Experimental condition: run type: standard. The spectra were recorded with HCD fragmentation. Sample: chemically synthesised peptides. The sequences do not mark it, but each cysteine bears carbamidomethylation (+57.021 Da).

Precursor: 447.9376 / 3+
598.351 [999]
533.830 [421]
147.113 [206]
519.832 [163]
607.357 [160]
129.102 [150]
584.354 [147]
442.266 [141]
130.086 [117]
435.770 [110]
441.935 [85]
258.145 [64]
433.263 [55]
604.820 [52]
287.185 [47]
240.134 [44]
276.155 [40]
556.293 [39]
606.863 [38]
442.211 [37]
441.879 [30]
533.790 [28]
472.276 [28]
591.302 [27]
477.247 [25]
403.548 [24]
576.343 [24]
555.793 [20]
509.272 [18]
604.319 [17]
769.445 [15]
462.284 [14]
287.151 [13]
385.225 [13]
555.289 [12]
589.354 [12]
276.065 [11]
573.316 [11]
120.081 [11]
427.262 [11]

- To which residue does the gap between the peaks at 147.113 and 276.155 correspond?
  The gap is 129.042, which matches glutamate (E), residue mass 129.043.

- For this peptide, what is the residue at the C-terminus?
  That is lysine (K).

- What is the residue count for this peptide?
  A total of 11 residues.

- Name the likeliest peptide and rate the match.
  {"FRIRPVTPVEK": "firm, 99%"}

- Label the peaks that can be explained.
  120.081: imm F, 129.102: y1-H2O, 130.086: y1-NH3, 147.113: y1, 258.145: y2-H2O, 276.155: y2, 287.151: b2-NH3, 287.185: b4^2, 385.225: y7^2, 435.770: b7^2, 441.935: prec-H2O^3, 442.266: prec-NH3^3, 472.276: y4, 533.830: b9^2, 556.293: y5-NH3, 598.351: b10^2, 769.445: y7

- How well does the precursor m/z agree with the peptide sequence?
  By calculation the m/z is 447.9382, which means an error of -1.4 ppm.

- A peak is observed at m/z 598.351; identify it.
  m/z 598.351, ion b10^2, the first 10 residues (FRIRPVTPVE), charge 2+.

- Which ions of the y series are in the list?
  y1, y2, y4 and y7.

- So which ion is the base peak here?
  mz=598.351; ion=b10^2; description=the first 10 residues (FRIRPVTPVE), charge 2+